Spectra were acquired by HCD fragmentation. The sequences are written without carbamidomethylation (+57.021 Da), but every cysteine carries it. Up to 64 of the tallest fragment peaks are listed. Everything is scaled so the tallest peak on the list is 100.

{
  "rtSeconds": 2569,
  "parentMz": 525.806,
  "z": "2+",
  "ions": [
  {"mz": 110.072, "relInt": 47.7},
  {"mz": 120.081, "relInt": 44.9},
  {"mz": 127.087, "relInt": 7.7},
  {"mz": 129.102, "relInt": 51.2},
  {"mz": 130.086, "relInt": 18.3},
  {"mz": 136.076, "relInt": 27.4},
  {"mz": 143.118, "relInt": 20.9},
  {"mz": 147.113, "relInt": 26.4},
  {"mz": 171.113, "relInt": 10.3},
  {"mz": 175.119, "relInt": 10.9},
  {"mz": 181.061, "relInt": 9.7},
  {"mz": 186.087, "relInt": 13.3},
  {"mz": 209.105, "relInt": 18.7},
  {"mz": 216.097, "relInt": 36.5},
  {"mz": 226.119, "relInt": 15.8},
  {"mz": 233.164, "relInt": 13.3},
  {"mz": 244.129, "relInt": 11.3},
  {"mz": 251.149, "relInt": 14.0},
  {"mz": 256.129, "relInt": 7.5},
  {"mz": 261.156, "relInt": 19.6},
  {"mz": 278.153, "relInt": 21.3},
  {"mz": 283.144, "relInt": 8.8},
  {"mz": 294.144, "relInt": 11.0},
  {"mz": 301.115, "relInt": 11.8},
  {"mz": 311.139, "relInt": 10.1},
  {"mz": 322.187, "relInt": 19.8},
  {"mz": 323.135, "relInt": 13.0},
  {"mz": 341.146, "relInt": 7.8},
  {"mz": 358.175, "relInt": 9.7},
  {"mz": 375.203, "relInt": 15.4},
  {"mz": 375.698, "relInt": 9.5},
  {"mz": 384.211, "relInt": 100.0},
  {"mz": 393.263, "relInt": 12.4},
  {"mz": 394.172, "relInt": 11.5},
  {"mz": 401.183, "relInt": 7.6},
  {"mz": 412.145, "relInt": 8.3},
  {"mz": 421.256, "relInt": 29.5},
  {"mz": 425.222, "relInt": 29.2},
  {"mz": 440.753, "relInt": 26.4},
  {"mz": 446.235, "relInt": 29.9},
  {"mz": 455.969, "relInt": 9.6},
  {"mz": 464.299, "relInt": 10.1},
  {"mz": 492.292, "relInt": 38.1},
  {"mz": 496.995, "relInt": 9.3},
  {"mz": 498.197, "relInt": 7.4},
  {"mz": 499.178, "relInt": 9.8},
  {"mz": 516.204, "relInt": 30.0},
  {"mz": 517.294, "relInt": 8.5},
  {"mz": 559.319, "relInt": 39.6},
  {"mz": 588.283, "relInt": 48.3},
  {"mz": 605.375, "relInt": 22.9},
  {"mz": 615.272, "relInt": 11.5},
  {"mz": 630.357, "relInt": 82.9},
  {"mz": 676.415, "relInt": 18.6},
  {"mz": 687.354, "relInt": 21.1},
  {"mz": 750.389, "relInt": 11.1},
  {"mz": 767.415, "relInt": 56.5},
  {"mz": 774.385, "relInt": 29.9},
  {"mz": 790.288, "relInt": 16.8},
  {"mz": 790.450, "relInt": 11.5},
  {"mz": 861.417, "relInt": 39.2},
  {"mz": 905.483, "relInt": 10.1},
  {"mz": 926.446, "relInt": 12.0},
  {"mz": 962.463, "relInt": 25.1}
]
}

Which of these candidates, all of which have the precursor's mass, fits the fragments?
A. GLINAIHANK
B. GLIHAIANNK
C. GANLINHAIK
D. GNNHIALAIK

B fits best.

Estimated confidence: 0.99
Assigned peaks: imm H (110.072), y1-H2O (129.102), y1-NH3 (130.086), a2 (143.118), y1 (147.113), b2 (171.113), internal AN (186.087), internal HA (209.105), y2-NH3 (244.129), internal IH (251.149), y2 (261.156), internal IHA (322.187), y3-NH3 (358.175), y7-NH3^2 (375.698), y7^2 (384.211), a4 (393.263), b4 (421.256), y8^2 (440.753), y4 (446.235), a5 (464.299), b5 (492.292), p-NH3^2 (517.294), y5 (559.319), b6 (605.375), y6 (630.357), b7 (676.415), y7-NH3 (750.389), y7 (767.415), b8 (790.450)